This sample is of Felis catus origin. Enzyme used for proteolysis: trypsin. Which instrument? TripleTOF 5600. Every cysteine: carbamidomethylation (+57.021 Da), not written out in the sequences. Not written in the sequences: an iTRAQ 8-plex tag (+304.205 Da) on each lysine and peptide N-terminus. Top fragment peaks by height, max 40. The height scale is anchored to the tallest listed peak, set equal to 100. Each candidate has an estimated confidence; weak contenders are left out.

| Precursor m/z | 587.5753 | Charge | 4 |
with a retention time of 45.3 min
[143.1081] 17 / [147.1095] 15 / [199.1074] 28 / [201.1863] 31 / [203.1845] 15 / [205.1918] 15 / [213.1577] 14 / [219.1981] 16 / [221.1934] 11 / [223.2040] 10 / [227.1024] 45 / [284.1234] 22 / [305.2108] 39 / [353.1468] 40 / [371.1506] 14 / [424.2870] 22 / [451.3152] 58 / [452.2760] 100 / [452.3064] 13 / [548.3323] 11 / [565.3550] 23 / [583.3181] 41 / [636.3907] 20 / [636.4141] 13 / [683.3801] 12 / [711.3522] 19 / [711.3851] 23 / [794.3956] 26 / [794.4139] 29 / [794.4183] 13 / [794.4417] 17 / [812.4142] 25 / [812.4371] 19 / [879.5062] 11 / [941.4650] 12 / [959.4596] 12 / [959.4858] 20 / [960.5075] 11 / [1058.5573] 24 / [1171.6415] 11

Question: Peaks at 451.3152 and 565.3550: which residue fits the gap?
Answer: A gap of 114.0398 fits asparagine (N), residue mass 114.0429.

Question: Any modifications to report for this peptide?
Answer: No modifications to list.

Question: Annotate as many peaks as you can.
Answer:
internal PE-CO	199.1074
internal VL	213.1577
internal PE	227.1024
internal PEG	284.1234
tag ion	305.2108
internal PEGS	371.1506
a1	424.2870
y1	451.3152
b1	452.2760
y2-NH3	548.3323
y2	565.3550
b2	583.3181
y3	636.3907
a3	683.3801
b3	711.3851
b4-H2O	794.4183
b4	812.4371
y6	879.5062
b5-H2O	941.4650
b5	959.4858
b6	1058.5573
b7	1171.6415

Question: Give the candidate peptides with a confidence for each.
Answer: FMQTFVLAPEGSVANK
Estimated probability: 99%
Alternative assignments: none close

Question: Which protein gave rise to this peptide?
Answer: G3BP stress granule assembly factor 1 (G3BP1, A0ABI7ZPH9), residues 118 to 133.

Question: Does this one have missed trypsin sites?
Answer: Missed sites: 0.

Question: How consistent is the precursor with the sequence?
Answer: A theoretical m/z of 587.5790 puts the error at -6.2 ppm.